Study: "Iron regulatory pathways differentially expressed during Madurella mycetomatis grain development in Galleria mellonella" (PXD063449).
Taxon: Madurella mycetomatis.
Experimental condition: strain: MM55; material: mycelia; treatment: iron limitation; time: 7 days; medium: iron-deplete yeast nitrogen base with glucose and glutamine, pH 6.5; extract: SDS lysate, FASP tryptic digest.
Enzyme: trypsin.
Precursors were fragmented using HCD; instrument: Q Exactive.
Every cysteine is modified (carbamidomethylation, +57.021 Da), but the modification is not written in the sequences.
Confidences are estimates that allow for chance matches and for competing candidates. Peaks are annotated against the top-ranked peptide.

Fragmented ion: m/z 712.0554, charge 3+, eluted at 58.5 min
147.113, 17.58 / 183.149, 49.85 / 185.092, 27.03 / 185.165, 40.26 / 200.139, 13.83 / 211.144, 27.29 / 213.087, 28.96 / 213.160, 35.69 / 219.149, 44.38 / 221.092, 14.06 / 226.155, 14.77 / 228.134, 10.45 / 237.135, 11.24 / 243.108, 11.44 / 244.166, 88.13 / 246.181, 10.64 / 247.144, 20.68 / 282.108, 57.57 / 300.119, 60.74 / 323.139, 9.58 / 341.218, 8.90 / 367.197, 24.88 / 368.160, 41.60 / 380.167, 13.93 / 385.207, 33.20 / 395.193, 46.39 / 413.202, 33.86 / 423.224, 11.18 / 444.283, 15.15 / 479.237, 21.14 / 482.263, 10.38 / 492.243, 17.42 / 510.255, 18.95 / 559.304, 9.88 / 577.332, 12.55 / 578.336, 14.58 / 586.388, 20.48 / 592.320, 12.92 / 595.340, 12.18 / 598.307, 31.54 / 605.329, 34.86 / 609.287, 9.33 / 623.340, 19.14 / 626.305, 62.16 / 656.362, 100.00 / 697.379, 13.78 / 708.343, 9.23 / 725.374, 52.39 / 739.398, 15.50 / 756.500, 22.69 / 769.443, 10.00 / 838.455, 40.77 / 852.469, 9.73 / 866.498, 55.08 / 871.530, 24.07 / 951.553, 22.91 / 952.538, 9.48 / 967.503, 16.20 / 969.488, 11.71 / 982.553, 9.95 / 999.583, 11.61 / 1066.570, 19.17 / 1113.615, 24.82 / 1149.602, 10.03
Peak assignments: y1 +K = 147.11; y2 +P = 244.17; y4 +SI = 444.28; y5 +D = 559.30; y6 +P = 656.36; y7 +L = 769.44; y8 +P = 866.50; y11 2+ +DTT = 592.32; b2 +VF = 247.14; b5 +NQH = 626.31; b6 +V = 725.37; b7 +L = 838.46; b9 +LD = 1066.57; y2-H2O = 226.16; b6-NH3 = 708.34; b10-H2O = 1149.60; a2 = 219.15; a5 = 598.31; a6 = 697.38; int. PDS-H2O = 282.11; int. PDS = 300.12; int. NQH = 380.17; int. LPDS = 413.20; int. PLPD = 423.22; int. NQHV = 479.24; int. PLPDS = 510.26; int. PLPDSI = 623.34
Candidates, best first:
1) VFNQHVLLDTTPLPDSIPK (0.99)
Formula: C98H156N24O29 | Calculated mass: 2133.1470 Da | Error: -1.2 ppm | Matched intensity: 53% | Bond coverage: 13 of 18 | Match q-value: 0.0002 | Organism: Madurella mycetomatis | Measured neutral mass: 2133.144 Da | Order not shown by the fragments: V1-F2, N3-H5, S16-I17